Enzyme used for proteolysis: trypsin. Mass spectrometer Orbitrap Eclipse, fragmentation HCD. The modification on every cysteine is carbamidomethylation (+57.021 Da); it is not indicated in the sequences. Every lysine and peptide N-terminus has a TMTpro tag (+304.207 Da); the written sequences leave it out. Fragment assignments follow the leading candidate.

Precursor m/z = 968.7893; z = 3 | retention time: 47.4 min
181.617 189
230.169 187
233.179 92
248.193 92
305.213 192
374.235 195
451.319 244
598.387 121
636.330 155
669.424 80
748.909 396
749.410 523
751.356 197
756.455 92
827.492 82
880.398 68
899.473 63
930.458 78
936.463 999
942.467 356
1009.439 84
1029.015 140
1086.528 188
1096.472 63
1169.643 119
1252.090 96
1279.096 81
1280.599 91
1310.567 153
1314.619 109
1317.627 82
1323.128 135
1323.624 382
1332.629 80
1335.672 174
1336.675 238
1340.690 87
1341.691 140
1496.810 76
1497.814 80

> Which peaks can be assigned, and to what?
451.32 y1 | 598.39 y2 | 669.42 y3 | 756.46 y4 | 827.49 y5 | 1169.64 y9 | 1496.81 y12 | 748.91 y12++ | 899.47 y15++ | 636.33 b3-H3PO4 | 751.36 b4-H3PO4 | 880.40 b5-H3PO4 | 1009.44 b6-H3PO4 | 1096.47 b7-H3PO4 | 1310.57 b9-H3PO4 | 305.21 cleaved tag | 749.41 y12++ iso1 | 1497.81 y12 iso1

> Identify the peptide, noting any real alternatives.
S[Phospho]FDDEESVDGNRPSSAASAFK
How sure: confident, 99%

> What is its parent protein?
CLIP-associating protein 2 (CLASP2, O75122), residues 8 to 28.

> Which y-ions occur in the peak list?
y1, y2, y3, y4, y5, y9, y12 and y15.